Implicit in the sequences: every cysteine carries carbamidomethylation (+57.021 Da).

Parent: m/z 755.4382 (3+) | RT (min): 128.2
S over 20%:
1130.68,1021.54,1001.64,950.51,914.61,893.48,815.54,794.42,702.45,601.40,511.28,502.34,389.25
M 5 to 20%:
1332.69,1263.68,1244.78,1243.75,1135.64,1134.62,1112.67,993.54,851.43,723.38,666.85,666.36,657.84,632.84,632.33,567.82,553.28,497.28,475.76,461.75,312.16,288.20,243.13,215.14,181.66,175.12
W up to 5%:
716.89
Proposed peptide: SALGHSIGAVGALESVLTVLTLR, probability 0.99
Matched intensity: 89% | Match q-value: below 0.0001 | Neutral mass: 2263.293 Da | Residues the ladder does not order: S1-S6
What each peak is: 175.12: y1; 215.14: int LT; 243.13: int LE; 288.20: y2; 389.25: y3; 475.76: b11++; 502.34: y4; 511.28: b12++; 553.28: b6; 567.82: b13++; 601.40: y5; 666.36: b7; 666.85: b15-H2O++; 702.45: y6; 723.38: b8; 794.42: b9; 815.54: y7; 893.48: b10; 914.61: y8; 950.51: b11; 993.54: a12; 1001.64: y9; 1021.54: b12; 1112.67: y10-H2O; 1130.68: y10; 1134.62: b13; 1243.75: y11; 1263.68: b14; 1332.69: b15-H2O

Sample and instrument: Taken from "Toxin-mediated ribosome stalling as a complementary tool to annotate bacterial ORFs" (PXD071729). The analysed material came from Mycobacterium tuberculosis H37Rv. Proteins were subjected to digestion with trypsin. Instrument of acquisition: Orbitrap Eclipse.